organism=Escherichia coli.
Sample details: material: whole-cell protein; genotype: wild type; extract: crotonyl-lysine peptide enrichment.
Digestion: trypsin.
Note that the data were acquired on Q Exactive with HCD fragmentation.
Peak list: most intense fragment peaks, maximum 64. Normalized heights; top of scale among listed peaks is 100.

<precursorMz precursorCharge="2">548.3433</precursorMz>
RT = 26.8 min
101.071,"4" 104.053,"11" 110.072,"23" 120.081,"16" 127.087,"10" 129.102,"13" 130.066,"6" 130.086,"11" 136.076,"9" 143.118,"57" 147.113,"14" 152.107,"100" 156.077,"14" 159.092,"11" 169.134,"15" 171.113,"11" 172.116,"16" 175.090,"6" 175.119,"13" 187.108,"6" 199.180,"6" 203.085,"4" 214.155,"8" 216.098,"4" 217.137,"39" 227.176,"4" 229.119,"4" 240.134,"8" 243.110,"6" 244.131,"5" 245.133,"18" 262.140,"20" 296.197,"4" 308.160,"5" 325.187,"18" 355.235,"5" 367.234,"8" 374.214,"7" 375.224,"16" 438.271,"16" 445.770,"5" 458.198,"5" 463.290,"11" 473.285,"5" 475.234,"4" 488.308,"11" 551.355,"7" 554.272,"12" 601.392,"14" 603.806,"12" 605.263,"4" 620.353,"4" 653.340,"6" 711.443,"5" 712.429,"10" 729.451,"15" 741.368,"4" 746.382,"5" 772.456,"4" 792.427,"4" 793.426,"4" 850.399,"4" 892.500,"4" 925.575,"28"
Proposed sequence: AVK[Crotonyl]QLLLDK [99%]
Mods: crotonylation on K3; Elemental formula: C51H90N12O14; Theoretical neutral mass: 1094.6699 Da; Error: +1.9 ppm; Intensity explained: 37%; Bond coverage: 7 of 8; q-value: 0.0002; Taxon: Escherichia coli
Assignments:
101.071,"4"[imm Q] 104.053,"11"[?] 110.072,"23"[?] 120.081,"16"[?] 127.087,"10"[?] 129.102,"13"[y1-18] 130.066,"6"[?] 130.086,"11"[y1-17] 136.076,"9"[?] 143.118,"57"[a2] 147.113,"14"[y1] 152.107,"100"[?] 156.077,"14"[?] 159.092,"11"[?] 169.134,"15"[?] 171.113,"11"[b2] 172.116,"16"[?] 175.090,"6"[?] 175.119,"13"[?] 187.108,"6"[?] 199.180,"6"[?] 203.085,"4"[?] 214.155,"8"[?] 216.098,"4"[?] 217.137,"39"[?] 227.176,"4"[?] 229.119,"4"[?] 240.134,"8"[?] 243.110,"6"[?] 244.131,"5"[y2-18] 245.133,"18"[?] 262.140,"20"[y2] 296.197,"4"[?] 308.160,"5"[?] 325.187,"18"[?] 355.235,"5"[internal QLL] 367.234,"8"[b3] 374.214,"7"[?] 375.224,"16"[y3] 438.271,"16"[internal K[Crotonyl]QL] 445.770,"5"[?] 458.198,"5"[?] 463.290,"11"[y7^2+] 473.285,"5"[?] 475.234,"4"[?] 488.308,"11"[y4] 551.355,"7"[internal K[Crotonyl]QLL] 554.272,"12"[?] 601.392,"14"[y5] 603.806,"12"[?] 605.263,"4"[?] 620.353,"4"[?] 653.340,"6"[?] 711.443,"5"[y6-18] 712.429,"10"[y6-17] 729.451,"15"[y6] 741.368,"4"[?] 746.382,"5"[?] 772.456,"4"[?] 792.427,"4"[?] 793.426,"4"[?] 850.399,"4"[?] 892.500,"4"[?] 925.575,"28"[y7]